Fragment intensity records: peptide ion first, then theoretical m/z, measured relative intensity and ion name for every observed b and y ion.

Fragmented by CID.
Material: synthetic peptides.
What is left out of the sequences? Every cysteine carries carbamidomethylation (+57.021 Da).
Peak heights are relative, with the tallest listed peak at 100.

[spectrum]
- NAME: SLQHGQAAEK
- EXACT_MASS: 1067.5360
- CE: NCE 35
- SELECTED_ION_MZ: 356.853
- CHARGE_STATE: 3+
         m/z       height   annotation
     147.113            2           y1
     174.100            4         y3^2
     201.123           21           b2
     209.618            1         y4^2
     233.624            1         b4^2
     262.135            1         b5^2
     273.648            1         y5^2
     276.155            1           y2
     302.158            1         y6^2
     326.164            3         b6^2
     329.182            3           b3
     347.193            5           y3
     361.683            1         b7^2
     370.688            7         y7^2
     418.230           10           y4
     434.717          100         y8^2
     461.723            1         b9^2
     466.241            1           b4
     491.259            8         y9^2
     523.262            1           b5
     546.288            1           y5
     603.310            3           y6
     651.321            1           b6
     722.358            1           b7
     740.369            1           y7
     793.395            1           b8

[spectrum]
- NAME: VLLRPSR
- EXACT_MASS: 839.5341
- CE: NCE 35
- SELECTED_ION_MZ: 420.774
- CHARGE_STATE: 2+
         m/z       height   annotation
     175.119           45           y1
     213.160           52           b2
     258.156            6         y4^2
     262.151            2           y2
     290.202            2         b5^2
     314.698           18         y5^2
     326.244            6           b3
     333.719            4         b6^2
     359.204          100           y3
     371.240           32         y6^2
     482.345           44           b4
     515.305            6           y4
     579.398            5           b5
     628.389           16           y5
     666.430           50           b6
     741.473            2           y6

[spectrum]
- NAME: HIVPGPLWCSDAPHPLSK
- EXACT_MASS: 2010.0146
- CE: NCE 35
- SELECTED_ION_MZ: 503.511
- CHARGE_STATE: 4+
         m/z       height   annotation
     147.113            1           y1
     224.139            1         b4^2
     226.803            1         y6^3
     234.145            1           y2
     251.150            3           b2
     252.650            1         b5^2
     291.174            1         y5^2
     301.176           30         b6^2
     339.700            1         y6^2
     347.229            1           y3
     350.219            9           b3
     357.719           12         b7^2
     371.178            6        y10^3
     375.219            6         y7^2
     433.205           45        y11^3
     444.282            2           y4
     447.271            1           b4
     450.758           25         b8^2
     470.899            2        y12^3
     476.248           25         y9^2
     503.250            1        y13^3
     504.293            1           b5
     522.257            1        y14^3
     523.254            1        b14^3
     530.773            8         b9^2
     554.608            1        y15^3
     556.264           59        y10^2
     574.289            2        b10^2
     581.341            1           y5
     587.631            1        y16^3
     593.300            1        b16^3
     601.346            2           b6
     625.326            1        y17^3
     631.803            2        b11^2
     649.303          100        y11^2
     678.393            1           y6
     705.845           13        y12^2
     714.430           24           b7
     749.430            1           y7
     754.372            1        y13^2
     782.882            1        y14^2
     784.377            1        b14^2
     864.457            1           y8
     900.509            2           b8
     932.962            1        b17^2
     951.489            1           y9
    1111.520            1          y10